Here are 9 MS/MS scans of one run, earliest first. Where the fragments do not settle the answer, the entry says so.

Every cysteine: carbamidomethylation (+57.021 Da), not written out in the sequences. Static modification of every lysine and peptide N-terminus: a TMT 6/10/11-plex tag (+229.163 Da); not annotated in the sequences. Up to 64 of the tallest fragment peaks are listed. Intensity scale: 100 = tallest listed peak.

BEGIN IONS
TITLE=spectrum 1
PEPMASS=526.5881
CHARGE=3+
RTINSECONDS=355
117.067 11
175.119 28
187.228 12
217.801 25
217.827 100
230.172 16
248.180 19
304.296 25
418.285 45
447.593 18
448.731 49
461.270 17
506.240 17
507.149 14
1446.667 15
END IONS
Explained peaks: none
Candidate sequences: unknown

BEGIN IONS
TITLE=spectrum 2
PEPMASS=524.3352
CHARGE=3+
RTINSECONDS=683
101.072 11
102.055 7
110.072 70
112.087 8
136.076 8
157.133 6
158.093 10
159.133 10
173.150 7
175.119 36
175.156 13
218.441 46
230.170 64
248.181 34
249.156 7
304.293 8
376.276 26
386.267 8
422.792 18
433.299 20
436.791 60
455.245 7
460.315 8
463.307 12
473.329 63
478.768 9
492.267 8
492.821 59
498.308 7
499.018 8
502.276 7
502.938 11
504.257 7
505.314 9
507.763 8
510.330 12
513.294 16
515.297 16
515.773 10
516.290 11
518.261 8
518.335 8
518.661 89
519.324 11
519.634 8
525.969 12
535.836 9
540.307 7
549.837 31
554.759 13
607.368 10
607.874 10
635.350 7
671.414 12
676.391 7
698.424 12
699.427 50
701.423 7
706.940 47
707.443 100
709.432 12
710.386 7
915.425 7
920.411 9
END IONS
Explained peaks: 102.06 is immonium E, 112.09 is immonium R-NH3, 230.17 is whole tag, 376.28 is y_1, 386.27 is b_1, 436.79 is b_3++, 473.33 is y_2, 518.34 is parent-H2O+++, 518.66 is parent-NH3+++, 549.84 is b_5++, 699.43 is y_4
Candidate sequences:
1) RKEPEPK (0.40)

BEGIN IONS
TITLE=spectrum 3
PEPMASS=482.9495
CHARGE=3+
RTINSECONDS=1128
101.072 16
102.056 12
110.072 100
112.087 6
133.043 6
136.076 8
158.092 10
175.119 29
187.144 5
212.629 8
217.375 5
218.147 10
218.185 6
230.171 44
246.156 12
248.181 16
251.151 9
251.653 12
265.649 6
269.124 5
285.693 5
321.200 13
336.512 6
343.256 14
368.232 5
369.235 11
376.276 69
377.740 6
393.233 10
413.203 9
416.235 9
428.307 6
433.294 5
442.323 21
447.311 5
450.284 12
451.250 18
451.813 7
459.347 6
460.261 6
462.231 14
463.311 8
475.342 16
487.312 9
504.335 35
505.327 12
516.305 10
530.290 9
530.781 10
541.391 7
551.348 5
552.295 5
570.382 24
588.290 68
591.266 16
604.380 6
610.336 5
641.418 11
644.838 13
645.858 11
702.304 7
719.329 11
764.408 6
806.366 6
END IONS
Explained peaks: none
Candidate sequences: not identified

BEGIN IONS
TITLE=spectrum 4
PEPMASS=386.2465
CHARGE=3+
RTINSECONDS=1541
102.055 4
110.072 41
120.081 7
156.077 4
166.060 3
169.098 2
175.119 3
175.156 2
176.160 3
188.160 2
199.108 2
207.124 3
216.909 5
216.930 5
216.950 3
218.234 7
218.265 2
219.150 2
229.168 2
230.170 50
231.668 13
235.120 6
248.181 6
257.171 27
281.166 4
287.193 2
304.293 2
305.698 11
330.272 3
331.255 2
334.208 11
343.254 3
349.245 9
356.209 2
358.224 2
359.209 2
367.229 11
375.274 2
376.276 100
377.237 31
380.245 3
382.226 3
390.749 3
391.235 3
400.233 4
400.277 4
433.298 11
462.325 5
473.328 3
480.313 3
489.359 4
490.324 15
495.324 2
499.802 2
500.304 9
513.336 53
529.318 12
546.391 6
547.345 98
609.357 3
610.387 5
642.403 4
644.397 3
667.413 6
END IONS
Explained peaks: none
Candidate sequences: no reliable match

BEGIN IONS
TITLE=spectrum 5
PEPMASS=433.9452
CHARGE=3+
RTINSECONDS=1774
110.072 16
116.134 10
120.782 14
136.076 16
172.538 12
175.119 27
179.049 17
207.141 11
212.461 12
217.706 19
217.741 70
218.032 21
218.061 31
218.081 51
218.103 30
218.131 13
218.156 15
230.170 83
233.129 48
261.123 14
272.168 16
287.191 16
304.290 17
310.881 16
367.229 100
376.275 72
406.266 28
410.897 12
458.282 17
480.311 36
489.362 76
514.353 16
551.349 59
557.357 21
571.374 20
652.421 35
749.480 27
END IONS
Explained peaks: 110.07 is immonium H, 136.08 is immonium Y, 230.17 is whole tag, 367.23 is b_1, 376.28 is y_1, 480.31 is b_2, 489.36 is y_2, 551.35 is b_3, 652.42 is y_3, 749.48 is y_4
Candidate sequences:
1) HLAPYLK (0.95)
Formula: C57[13C]8H104N12[15N]2O13
Error: +1.6 ppm
Protein match: E3 ubiquitin-protein ligase listerin (Ltn1, F1M9Q3)

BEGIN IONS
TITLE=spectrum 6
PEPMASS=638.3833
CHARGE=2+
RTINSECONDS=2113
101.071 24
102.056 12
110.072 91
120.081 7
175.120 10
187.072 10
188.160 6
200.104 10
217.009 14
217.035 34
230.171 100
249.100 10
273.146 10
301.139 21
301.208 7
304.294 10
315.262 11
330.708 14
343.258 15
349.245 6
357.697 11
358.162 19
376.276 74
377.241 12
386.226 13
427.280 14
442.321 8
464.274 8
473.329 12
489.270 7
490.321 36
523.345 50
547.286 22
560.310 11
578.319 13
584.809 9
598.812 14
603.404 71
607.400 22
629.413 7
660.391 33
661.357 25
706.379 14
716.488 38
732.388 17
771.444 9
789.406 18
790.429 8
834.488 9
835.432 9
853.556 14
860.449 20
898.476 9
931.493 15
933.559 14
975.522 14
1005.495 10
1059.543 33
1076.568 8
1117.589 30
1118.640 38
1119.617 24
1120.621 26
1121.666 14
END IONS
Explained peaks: none
Candidate sequences: unassigned

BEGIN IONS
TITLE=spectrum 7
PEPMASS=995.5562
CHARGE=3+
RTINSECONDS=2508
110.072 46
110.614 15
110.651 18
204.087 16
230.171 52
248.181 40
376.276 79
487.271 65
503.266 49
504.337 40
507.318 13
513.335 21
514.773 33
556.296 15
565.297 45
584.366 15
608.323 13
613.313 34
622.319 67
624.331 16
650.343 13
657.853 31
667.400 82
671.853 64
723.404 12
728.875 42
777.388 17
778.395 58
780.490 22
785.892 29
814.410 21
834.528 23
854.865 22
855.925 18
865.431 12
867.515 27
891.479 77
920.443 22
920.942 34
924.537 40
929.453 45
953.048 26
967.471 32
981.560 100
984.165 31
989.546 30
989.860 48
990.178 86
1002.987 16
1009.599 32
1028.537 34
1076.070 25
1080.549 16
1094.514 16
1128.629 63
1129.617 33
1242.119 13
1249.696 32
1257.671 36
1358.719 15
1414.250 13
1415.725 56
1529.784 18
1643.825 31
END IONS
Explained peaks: none
Candidate sequences: no peptide assigned

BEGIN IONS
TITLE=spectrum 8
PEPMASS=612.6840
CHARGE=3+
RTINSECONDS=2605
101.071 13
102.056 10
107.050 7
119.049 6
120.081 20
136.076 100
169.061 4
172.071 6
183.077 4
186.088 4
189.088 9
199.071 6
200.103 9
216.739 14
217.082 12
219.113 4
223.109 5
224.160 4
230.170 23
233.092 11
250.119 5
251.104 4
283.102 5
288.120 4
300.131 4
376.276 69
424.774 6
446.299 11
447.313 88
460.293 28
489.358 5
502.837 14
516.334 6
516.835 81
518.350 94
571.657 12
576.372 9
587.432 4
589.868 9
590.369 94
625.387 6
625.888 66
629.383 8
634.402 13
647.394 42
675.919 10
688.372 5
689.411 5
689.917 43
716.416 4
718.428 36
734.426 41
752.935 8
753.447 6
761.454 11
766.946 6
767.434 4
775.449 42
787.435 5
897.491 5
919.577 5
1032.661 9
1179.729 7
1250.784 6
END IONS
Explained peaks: none
Candidate sequences: unknown
Several fragments fit a peptide of similar m/z: KFNALFAQGNYSEAAK (4+, m/z 612.35): 376.28 is y_1, 447.31 is y_2, 518.35 is y_3, 647.39 is y_4, 734.43 is y_5, 897.49 is y_6, 919.58 is b_4, 1032.66 is b_5, 1179.73 is b_6

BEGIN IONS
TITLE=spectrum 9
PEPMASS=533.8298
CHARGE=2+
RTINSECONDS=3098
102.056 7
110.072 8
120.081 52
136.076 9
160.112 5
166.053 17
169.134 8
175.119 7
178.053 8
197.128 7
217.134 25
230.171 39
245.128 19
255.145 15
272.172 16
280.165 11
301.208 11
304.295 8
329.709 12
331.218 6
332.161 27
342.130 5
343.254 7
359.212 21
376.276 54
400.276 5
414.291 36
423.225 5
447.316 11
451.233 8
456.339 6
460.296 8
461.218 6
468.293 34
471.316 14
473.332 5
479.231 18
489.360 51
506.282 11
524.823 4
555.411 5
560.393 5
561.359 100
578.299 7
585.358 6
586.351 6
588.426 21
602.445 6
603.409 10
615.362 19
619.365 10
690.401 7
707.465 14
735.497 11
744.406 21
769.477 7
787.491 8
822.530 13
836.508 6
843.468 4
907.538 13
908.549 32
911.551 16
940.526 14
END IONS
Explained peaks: none
Candidate sequences: no peptide assigned

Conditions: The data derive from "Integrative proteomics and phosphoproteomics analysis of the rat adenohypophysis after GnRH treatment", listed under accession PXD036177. The analysed material came from Rattus norvegicus. Recorded for this sample: material: adenohypophysis; multiplexed conditions: negative control and GnRH (gonadorelin) treated. Digestion protease: trypsin. Note that the data were acquired on Q Exactive HF with HCD fragmentation.